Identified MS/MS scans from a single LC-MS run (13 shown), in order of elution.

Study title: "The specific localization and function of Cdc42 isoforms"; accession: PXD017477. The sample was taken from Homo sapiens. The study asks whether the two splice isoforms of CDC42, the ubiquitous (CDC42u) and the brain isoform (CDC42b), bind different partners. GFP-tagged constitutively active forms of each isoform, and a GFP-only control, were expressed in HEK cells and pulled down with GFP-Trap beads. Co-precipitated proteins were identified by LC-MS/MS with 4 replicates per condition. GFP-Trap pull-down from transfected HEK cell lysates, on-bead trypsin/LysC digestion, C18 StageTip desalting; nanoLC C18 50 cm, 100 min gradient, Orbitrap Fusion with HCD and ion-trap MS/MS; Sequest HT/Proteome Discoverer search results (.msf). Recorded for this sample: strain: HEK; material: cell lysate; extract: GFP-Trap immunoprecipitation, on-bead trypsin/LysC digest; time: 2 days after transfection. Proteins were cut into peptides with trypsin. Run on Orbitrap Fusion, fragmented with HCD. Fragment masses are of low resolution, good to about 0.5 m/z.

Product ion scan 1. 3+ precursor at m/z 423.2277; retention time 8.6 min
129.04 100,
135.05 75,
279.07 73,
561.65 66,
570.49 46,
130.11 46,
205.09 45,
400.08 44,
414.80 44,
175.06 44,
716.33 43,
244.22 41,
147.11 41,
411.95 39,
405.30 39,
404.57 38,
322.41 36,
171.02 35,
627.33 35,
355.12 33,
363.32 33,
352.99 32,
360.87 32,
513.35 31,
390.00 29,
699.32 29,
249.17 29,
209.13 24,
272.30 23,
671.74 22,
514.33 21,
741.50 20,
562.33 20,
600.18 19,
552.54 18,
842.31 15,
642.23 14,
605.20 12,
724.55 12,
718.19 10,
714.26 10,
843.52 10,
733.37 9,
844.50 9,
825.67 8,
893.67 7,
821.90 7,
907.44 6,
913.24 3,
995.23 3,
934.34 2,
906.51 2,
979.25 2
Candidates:
#1 KCGHTNNLRPK, high, 90%
Explained peaks: y1-18 = 129.04, b10^2+ = 561.65, y10^2+ = 570.49, y3 = 400.08, y2 = 244.22, y1 = 147.11, y5 = 627.33, y4 = 513.35, y6 = 741.50, b10-18^2+ = 552.54, y7 = 842.31

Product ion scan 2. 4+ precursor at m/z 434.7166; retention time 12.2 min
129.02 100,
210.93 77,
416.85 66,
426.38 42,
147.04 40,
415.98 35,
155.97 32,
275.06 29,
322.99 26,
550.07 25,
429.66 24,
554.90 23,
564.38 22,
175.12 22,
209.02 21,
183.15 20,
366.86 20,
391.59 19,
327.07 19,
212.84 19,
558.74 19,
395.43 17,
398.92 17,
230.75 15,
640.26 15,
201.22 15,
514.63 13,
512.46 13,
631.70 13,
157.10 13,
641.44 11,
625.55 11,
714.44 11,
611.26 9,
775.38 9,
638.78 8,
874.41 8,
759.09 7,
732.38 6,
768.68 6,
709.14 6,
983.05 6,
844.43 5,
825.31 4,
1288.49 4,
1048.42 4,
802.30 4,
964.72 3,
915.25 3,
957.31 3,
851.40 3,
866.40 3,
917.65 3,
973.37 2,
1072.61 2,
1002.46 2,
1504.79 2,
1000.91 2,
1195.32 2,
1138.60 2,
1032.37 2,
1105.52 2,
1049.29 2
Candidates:
#1 CPLCPYACGNLANLKR, high, 90%
Explained peaks: b4 = 416.85, b8^2+ = 426.38, y3 = 415.98, y1 = 175.12, b4^2+ or y3^2+ = 209.02, b4-18 or y3-17 = 398.92, y14^3+ = 512.46, y6 = 714.44, y14^2+ = 768.68

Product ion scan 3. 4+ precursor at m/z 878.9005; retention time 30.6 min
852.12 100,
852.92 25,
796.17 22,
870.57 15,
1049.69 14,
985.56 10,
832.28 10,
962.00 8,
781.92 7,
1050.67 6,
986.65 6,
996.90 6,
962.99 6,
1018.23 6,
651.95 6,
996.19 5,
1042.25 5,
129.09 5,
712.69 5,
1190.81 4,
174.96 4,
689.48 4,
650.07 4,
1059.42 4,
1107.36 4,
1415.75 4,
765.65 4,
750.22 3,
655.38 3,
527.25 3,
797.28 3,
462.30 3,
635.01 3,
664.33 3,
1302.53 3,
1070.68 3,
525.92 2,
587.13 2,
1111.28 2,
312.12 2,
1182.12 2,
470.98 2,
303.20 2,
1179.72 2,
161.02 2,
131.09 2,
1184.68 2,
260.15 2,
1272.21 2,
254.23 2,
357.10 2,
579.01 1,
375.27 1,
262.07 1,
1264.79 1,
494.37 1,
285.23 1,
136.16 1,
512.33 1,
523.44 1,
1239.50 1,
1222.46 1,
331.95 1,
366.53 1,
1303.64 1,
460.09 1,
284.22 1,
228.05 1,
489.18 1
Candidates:
#1 STNSHQSSTENELKYSEPRPWSSTDSDSSLR, high, 90%
Explained peaks: y14^2+ = 796.17, y18^2+ = 1049.69, y17^2+ = 985.56, b17^2+ = 962.00, y26^3+ = 996.19, y1 = 174.96, b10 = 1059.42, b13 = 1415.75, b6 = 655.38, b5 = 527.25, y4 = 462.30, y6 = 664.33, b12 = 1302.53, b12 M+1 = 1303.64

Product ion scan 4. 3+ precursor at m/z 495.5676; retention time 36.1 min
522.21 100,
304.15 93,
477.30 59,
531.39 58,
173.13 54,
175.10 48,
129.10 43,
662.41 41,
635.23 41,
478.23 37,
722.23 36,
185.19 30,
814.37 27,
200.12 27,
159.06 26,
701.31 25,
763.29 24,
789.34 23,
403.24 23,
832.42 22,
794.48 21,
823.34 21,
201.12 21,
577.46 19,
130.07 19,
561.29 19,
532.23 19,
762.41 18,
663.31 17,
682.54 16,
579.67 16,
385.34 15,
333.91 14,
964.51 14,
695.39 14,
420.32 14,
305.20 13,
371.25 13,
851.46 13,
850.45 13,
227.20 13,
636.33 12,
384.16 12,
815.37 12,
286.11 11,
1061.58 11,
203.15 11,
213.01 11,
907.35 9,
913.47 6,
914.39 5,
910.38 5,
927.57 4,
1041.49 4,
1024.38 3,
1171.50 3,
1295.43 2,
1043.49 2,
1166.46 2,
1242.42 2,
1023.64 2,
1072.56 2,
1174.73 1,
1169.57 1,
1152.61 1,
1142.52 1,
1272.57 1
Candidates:
#1 KPASFMTSICDER, high, 90%
Explained peaks: y4 = 522.21, y2 = 304.15, b5 = 531.39, y1 = 175.10, b6 = 662.41, y5 = 635.23, y6 = 722.23, b7 = 763.29, y7-18^2+ = 403.24, b8-18 = 832.42, y7 = 823.34, b5 M+1 = 532.23, b6 M+1 = 663.31, b8 = 850.45, y5 M+1 = 636.33, b4 = 384.16, y2-18 = 286.11, y10-17 = 1171.50

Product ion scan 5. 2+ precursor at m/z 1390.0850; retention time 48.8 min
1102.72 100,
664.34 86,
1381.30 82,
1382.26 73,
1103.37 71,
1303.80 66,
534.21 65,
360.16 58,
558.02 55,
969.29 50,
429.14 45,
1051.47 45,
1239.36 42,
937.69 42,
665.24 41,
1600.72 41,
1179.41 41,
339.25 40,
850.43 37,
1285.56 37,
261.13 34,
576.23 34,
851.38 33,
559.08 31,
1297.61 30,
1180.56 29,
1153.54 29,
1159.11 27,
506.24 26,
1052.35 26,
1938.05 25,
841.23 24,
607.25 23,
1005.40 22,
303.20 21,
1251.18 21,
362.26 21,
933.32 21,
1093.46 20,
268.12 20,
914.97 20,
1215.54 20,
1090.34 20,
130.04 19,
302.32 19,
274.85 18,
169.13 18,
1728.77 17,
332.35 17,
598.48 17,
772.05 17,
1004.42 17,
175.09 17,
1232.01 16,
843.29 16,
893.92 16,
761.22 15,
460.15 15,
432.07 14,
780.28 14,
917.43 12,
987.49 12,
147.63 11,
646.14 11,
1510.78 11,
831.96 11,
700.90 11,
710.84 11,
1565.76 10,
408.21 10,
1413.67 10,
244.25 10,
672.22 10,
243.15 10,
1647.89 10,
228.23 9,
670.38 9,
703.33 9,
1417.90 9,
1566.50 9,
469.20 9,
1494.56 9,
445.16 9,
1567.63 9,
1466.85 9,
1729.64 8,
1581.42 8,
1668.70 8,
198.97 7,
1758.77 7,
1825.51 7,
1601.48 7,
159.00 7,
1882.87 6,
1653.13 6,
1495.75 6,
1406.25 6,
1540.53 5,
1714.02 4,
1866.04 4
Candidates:
#1 [+42.0106]-MEGSEPVAAHQGEEASCSSWGTGSTNK, high, 90%
Explained peaks: y22^2+ = 1102.72, y7 = 664.34, prec-18^2+ = 1381.30, y26^2+ = 1303.80, b3 = 360.16, y19^2+ = 969.29, b4-18 = 429.14, b10 = 1051.47, y25^2+ = 1239.36, y7 M+1 = 665.24, y16 = 1600.72, b11 = 1179.41, y8 = 850.43, y13 = 1285.56, y2 = 261.13, b5 = 576.23, b11 M+1 = 1180.56, y5 = 506.24, b10 M+1 = 1052.35, y6 = 607.25, b2 = 303.20, y3 = 362.26, y18^2+ = 933.32, y1-17 = 130.04, y17 = 1728.77, y20^2+ = 1004.42, b8 = 843.29, b15 = 1565.76, y2-17 = 244.25, y2-18 = 243.15, b14 = 1494.56, y17 M+1 = 1729.64, immonium W = 159.00, b14 M+1 = 1495.75

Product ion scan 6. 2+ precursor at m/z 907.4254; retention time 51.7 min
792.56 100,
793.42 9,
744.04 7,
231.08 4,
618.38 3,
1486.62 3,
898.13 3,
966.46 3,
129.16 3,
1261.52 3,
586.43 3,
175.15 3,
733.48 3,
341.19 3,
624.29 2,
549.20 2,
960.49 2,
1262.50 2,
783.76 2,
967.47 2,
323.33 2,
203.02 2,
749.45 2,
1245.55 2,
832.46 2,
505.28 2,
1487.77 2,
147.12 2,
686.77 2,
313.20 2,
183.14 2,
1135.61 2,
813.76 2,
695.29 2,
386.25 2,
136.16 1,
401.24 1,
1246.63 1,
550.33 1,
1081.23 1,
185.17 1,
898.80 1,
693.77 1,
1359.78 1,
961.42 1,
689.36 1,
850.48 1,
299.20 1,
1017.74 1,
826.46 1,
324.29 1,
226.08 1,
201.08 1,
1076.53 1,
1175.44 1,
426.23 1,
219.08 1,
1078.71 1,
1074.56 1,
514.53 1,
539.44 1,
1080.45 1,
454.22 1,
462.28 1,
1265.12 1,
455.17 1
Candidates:
#1 TEPPQGEDQVDICNLR, high, 90%
Explained peaks: y14^2+ = 792.56, y13^2+ = 744.04, b2 = 231.08, y5 = 618.38, y13 = 1486.62, y11 = 1261.52, y1 = 175.15, y6 = 733.48, y8 = 960.49, y11 M+1 = 1262.50, a2 = 203.02, y7 = 832.46, y4 = 505.28, y13 M+1 = 1487.77, y8 M+1 = 961.42

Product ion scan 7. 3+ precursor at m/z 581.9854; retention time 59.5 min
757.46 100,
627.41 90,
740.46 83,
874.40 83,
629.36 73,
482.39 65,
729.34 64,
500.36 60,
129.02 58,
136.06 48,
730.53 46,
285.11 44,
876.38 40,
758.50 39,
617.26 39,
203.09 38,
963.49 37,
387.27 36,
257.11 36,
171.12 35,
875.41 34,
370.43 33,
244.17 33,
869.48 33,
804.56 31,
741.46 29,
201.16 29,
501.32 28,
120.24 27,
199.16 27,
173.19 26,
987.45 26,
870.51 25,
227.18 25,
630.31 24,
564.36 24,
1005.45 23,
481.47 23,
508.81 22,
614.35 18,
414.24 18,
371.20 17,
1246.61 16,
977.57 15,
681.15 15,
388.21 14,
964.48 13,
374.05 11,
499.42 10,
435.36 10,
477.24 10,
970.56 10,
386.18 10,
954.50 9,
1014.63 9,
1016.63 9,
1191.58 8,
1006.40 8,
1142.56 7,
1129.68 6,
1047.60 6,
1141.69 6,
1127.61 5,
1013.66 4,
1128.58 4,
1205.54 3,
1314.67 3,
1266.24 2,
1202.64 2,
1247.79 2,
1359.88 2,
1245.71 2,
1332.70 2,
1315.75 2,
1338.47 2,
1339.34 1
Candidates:
#1 KGTQCVEQIQELVLR, high, 90%
Explained peaks: y6 = 757.46, y6-17 = 740.46, b8 = 874.40, y5 = 629.36, y4-18 = 482.39, y12^2+ or b13^2+ = 729.34, y4 = 500.36, y6 M+1 = 758.50, b6 = 617.26, y3 = 387.27, b8 M+1 = 875.41, y6-17 M+1 = 741.46, b9 = 987.45, y5 M+1 = 630.31, y9^2+ = 564.36, b7^2+ = 374.05, y9 = 1127.61, y9 M+1 = 1128.58

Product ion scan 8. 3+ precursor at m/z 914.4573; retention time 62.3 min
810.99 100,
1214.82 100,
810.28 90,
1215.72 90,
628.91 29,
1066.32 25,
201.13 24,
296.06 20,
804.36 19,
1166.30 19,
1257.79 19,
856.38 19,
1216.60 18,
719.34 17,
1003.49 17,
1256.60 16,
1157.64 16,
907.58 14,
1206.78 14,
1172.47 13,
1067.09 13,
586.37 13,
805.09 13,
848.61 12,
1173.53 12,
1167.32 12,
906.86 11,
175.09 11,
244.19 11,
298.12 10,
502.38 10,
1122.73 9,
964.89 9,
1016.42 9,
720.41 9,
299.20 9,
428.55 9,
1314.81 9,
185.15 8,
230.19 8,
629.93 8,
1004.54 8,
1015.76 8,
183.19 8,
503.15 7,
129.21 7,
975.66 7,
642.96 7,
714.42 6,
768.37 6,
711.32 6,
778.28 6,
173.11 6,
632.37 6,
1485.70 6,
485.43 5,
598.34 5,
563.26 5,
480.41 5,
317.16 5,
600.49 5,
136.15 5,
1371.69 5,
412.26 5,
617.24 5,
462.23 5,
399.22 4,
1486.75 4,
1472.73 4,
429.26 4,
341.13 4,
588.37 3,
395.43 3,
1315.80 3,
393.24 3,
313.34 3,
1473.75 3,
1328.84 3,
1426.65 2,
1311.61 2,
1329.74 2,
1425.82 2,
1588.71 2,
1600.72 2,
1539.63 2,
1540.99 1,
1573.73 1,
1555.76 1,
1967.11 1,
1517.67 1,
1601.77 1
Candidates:
#1 LSIPSLTCNPDKTDGPVFHSNTLER, high, 90%
Explained peaks: y22^2+ = 1214.82, y22^3+ = 810.28, y11^2+ = 628.91, y19^2+ = 1066.32, b2 = 201.13, y22-18^3+ or y22-17^3+ = 804.36, y21^2+ = 1166.30, y7 = 856.38, y6 = 719.34, y8 = 1003.49, y11 = 1256.60, y16^2+ = 906.86, y1 = 175.09, y8^2+ = 502.38, y20^2+ = 1122.73, y6 M+1 = 720.41, y7^2+ = 428.55, y24^2+ = 1314.81, y8 M+1 = 1004.54, b2-18 = 183.19, y17^3+ = 642.96, y19^3+ = 711.32, a2 = 173.11, y5 = 632.37, b14 = 1485.70, b5-18 = 480.41, y10^2+ = 600.49, y12 = 1371.69, y3-18 = 399.22, b14 M+1 = 1486.75, y13 = 1472.73, b4-18 = 393.24, y13 M+1 = 1473.75, y14 = 1600.72, y14 M+1 = 1601.77

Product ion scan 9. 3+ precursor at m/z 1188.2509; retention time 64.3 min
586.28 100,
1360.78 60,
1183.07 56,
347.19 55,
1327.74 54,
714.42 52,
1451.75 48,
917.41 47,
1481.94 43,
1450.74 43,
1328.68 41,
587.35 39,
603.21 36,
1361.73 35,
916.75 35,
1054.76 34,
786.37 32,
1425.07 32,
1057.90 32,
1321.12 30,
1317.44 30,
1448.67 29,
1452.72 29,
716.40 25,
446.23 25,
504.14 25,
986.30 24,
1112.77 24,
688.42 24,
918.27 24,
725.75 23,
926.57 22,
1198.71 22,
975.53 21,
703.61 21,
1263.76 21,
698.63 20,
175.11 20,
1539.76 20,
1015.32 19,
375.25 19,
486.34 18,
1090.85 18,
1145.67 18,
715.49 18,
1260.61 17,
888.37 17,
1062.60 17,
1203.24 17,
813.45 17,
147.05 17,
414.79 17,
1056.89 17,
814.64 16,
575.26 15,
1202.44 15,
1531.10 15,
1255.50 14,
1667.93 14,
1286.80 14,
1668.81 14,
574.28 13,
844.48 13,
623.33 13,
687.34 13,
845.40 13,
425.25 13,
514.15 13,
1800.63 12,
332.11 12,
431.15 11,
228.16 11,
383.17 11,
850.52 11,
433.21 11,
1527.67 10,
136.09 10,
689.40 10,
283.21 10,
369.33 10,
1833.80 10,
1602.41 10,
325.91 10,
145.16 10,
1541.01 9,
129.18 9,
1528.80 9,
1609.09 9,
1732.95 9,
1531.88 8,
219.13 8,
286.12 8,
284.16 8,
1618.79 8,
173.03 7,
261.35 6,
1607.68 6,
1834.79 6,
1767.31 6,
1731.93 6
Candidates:
#1 ATSDEVLQSDLSAHYIPKETDGTEGTVEIETVK, very high, 98%
Explained peaks: y3 = 347.19, y17^2+ = 917.41, b6 = 603.21, y19^2+ = 1054.76, b13 = 1317.44, b7 = 716.40, b5 = 504.14, y9 = 975.53, b4 = 375.25, y1 = 147.05, a6 = 575.26, y22^2+ = 1202.44, b8 = 844.48, y2-18 = 228.16, immonium Y = 136.09, a2 = 145.16, b30^2+ = 1609.09, b2 = 173.03, y15 = 1607.68

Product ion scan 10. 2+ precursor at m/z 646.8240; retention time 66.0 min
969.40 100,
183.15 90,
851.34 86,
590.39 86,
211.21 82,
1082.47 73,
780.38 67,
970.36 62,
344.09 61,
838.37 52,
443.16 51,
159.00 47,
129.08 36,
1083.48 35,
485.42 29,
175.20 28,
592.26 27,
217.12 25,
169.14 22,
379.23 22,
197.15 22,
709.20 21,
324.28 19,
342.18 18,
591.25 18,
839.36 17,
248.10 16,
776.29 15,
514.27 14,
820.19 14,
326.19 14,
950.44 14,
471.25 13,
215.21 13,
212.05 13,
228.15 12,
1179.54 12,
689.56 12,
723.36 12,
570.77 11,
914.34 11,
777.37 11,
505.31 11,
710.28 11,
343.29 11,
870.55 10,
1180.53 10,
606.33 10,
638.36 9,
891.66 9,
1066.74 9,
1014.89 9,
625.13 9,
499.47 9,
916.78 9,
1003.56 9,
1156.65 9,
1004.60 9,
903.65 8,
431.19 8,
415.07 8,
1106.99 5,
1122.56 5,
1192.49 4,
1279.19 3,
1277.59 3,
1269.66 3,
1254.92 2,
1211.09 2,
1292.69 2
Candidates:
#1 LPLMECVQMTK, high, 90%
Explained peaks: y8 = 969.40, a2 = 183.15, y10^2+ = 590.39, b2 = 211.21, y9 = 1082.47, y8 M+1 = 970.36, y7 = 838.37, y1-18 = 129.08, y9 M+1 = 1083.48, y8^2+ = 485.42, y3 = 379.23, y6 = 709.20, b3 = 324.28, y7 M+1 = 839.36, y2 = 248.10, y10 = 1179.54, b8 = 914.34, y6 M+1 = 710.28, y10 M+1 = 1180.53, y5 = 606.33

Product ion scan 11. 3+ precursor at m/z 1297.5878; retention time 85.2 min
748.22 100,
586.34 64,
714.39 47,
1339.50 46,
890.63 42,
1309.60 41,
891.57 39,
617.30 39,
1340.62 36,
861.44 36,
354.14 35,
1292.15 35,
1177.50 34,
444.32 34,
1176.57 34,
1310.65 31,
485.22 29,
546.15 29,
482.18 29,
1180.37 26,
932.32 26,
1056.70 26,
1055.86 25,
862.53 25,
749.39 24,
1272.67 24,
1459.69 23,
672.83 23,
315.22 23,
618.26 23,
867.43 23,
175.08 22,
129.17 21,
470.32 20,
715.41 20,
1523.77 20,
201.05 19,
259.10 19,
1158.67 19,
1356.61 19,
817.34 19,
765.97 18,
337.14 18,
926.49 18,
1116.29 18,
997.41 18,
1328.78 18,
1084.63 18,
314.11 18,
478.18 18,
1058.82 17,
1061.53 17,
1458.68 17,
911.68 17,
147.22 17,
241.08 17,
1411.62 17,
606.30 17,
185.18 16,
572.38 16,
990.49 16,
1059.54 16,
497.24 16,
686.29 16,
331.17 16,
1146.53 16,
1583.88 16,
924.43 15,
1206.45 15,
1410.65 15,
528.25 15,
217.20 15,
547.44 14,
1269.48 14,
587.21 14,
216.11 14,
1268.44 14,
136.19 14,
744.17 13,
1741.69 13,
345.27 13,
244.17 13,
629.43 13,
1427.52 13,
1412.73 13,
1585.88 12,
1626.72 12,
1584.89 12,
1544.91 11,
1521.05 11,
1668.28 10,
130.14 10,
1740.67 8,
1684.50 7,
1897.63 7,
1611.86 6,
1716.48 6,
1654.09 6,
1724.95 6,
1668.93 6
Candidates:
#1 [+42.0106]-AAEEPQQQKQEPLGSDSEGVNCLAYDEAIMAQQDR, high, 90%
Explained peaks: y6 = 748.22, y11 = 1339.50, b11 = 1309.60, y5 = 617.30, y11 M+1 = 1340.62, y7 = 861.44, y22-18^2+ = 1177.50, y10 = 1176.57, b11 M+1 = 1310.65, y4 = 546.15, b10 = 1180.37, y8 = 932.32, y7 M+1 = 862.53, y6 M+1 = 749.39, y1 = 175.08, y13 = 1523.77, b3 = 314.11, y9 = 1061.53, b2 = 185.18, b8 or b17-18^2+ = 924.43, y12 = 1410.65, y4-18 = 528.25, immonium Y = 136.19, y14 = 1626.72, y15 = 1740.67, y29^2+ = 1611.86, y31^2+ = 1724.95

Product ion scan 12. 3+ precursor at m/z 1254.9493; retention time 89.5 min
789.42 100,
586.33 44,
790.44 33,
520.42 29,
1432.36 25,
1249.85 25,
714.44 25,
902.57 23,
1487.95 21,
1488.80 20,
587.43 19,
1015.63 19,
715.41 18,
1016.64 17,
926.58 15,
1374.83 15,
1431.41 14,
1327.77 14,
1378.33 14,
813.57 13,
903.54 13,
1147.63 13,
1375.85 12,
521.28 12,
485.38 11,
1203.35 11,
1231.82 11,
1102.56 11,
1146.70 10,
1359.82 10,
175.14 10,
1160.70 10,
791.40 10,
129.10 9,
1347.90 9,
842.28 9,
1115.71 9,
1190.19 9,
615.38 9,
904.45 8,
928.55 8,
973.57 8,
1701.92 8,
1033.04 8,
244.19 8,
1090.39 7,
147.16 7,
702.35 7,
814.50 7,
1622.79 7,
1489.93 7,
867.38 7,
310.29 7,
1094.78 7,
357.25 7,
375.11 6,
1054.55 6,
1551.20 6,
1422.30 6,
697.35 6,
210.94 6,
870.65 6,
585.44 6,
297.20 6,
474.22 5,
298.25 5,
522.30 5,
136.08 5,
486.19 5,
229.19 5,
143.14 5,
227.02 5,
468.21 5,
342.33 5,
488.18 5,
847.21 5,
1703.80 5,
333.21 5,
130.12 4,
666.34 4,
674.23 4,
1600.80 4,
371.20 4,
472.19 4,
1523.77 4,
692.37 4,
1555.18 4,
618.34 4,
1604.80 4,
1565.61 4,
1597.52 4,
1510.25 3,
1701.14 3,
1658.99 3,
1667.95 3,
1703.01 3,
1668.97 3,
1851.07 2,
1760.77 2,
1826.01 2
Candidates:
#1 KDEELSSALEKMENQSENNDIDEVIIPTAPLYK, very high, 99%
Explained peaks: b7 or y7 = 789.42, y4 = 520.42, y8 = 902.57, y26^2+ or b26^2+ = 1487.95, y9 = 1015.63, b24^2+ = 1374.83, b25^2+ = 1431.41, y8 M+1 = 903.54, y4 M+1 = 521.28, b21^2+ = 1203.35, b10 = 1102.56, b20^2+ = 1146.70, y1-18 = 129.10, b5 = 615.38, b9 = 973.57, b2 = 244.19, y1 = 147.16, b6 = 702.35, y2 = 310.29, b25-18^2+ = 1422.30, a4 = 474.22, immonium Y = 136.08, y6 = 692.37, b14 = 1604.80

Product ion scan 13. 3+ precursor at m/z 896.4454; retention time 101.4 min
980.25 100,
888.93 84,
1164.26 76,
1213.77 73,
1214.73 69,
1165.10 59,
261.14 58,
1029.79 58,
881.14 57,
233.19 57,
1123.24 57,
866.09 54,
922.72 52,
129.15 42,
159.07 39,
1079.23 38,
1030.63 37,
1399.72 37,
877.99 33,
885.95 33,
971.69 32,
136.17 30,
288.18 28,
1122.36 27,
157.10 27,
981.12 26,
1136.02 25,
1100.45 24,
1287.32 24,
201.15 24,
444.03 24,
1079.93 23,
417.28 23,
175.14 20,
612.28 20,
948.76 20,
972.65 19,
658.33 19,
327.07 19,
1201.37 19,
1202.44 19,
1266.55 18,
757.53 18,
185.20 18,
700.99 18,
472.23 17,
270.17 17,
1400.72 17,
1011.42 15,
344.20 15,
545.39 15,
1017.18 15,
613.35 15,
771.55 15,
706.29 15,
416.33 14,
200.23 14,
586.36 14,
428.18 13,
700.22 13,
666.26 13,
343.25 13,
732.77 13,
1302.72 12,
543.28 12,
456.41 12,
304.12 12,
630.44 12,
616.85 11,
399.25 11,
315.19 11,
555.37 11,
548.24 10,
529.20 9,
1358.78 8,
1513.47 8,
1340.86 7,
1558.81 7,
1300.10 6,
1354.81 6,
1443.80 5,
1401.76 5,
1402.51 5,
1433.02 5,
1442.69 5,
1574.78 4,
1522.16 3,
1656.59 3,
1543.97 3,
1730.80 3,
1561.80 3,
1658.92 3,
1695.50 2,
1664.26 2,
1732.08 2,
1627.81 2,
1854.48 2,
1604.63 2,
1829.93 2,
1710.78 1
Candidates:
#1 GVEGTWVDICNNPAMEAEILKEIR, high, 90%
Explained peaks: y17^2+ = 980.25, y20-18^2+ = 1164.26, y18^2+ = 1029.79, y15^2+ = 866.09, y16^2+ = 922.72, a2 = 129.15, immonium W = 159.07, y12 = 1399.72, y8 = 971.69, y2 = 288.18, y19^2+ = 1122.36, b2 = 157.10, b21^2+ = 1136.02, y9 = 1100.45, b5 = 444.03, y3 = 417.28, y1 = 175.14, b6-18 = 612.28, y8 M+1 = 972.65, y5 = 658.33, y22^2+ = 1266.55, y13^2+ = 757.53, y2-18 = 270.17, y12 M+1 = 1400.72, y4 = 545.39, y6 = 771.55, y12^2+ = 700.22, b4 = 343.25, y11 = 1302.72, y14^3+ = 543.28, b6 = 630.44, y3-18 = 399.25, a4 = 315.19, y15 = 1730.80, y14 = 1627.81